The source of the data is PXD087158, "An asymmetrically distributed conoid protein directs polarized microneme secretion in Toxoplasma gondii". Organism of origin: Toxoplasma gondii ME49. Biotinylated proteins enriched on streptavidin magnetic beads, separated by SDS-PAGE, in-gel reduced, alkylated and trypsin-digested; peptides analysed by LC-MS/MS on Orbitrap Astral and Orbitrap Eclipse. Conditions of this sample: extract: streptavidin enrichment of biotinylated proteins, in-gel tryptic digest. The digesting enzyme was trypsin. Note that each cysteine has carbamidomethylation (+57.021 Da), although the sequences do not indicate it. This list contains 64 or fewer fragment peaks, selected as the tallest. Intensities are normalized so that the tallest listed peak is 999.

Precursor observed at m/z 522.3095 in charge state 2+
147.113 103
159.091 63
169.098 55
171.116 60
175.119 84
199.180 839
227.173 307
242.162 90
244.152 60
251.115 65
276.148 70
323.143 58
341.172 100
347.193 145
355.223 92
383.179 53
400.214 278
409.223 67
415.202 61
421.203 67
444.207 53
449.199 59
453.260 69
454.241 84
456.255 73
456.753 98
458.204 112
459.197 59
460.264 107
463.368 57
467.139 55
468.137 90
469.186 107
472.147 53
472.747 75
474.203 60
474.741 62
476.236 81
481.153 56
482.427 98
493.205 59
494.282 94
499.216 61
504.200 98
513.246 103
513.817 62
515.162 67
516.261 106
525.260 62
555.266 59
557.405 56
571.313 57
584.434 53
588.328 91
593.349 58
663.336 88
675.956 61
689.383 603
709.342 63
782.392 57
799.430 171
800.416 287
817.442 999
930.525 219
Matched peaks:
ion	m/z
y1	147.113
a2	199.180
b2	227.173
y3	347.193
y7-H2O(2+)	400.214
y7(2+)	409.223
y5-NH3	571.313
y5	588.328
y6	689.383
y7-H2O	799.430
y7-NH3	800.416
y7	817.442
y8	930.525
Top candidate: LLQTQLAEK, confident, 99%
PTMs: none; Calculated mass: 1042.6023 Da; Error: +2.1 ppm; Matched intensity: 53%; Backbone bonds with an ion: 6 of 8; Species: Toxoplasma gondii; Observed mass: 1042.604 Da; Order taken from the database: Q5-L6, A7-E8